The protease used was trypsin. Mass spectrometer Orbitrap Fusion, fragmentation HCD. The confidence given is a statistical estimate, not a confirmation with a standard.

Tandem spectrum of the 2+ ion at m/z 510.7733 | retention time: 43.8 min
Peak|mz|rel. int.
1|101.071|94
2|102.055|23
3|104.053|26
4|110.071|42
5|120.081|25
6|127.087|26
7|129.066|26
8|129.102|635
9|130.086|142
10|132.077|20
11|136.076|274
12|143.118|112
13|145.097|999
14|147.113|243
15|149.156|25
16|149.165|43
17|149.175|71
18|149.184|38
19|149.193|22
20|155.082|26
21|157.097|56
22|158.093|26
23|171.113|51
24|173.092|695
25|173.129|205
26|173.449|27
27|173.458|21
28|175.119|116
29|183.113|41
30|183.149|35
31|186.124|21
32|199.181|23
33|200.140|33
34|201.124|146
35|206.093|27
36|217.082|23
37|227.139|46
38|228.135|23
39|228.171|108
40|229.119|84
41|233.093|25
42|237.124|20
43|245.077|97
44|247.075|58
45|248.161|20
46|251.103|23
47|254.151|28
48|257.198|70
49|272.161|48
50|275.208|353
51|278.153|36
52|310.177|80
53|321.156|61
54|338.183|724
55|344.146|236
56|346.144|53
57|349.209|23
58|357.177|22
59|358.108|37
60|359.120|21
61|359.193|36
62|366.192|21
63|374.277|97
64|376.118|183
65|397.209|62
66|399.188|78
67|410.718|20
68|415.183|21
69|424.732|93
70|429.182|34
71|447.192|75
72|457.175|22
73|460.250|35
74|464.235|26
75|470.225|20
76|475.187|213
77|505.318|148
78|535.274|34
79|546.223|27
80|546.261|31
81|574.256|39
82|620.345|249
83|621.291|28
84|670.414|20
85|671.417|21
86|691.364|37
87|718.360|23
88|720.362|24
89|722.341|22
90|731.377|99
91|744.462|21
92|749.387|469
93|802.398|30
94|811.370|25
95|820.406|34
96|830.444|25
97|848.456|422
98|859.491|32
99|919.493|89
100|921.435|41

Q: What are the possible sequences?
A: TAVEDMVKK (confident, 99%)

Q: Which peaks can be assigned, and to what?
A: 147.113 (y1); 275.208 (y2); 374.277 (y3); 505.318 (y4); 620.345 (y5); 749.387 (y6); 848.456 (y7); 424.732 (y7²⁺); 919.493 (y8); 460.250 (y8²⁺); 173.092 (b2); 272.161 (b3); 129.102 (y1-H2O); 130.086 (y1-NH3); 257.198 (y2-H2O); 731.377 (y6-H2O); 366.192 (y6-H2O²⁺); 830.444 (y7-H2O); 155.082 (b2-H2O); 254.151 (b3-H2O); 145.097 (a2); 143.118 (int(AV-CO)); 171.113 (int(AV)); 201.124 (int(VE-CO)); 217.082 (int(ED-CO)); 228.171 (int(VK)); 229.119 (int(VE)); 245.077 (int(ED)); 247.075 (int(DM)); 344.146 (int(VED)); 346.144 (int(DMV)); 358.108 (int(EDM-H2O)); 376.118 (int(EDM)); 415.183 (int(AVED)); 475.187 (int(VEDM)); 102.055 (imm(E)); 104.053 (imm(M))

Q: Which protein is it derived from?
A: Uncharacterized protein (HMPREF0397_0674, D5RBT9), residues 86 to 94.

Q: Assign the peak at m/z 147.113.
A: The peak at m/z 147.113 is the ion y1, which here means the last residue (K), charge 1+.

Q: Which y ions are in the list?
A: y1, y2, y3, y4, y5, y6, y7 and y8.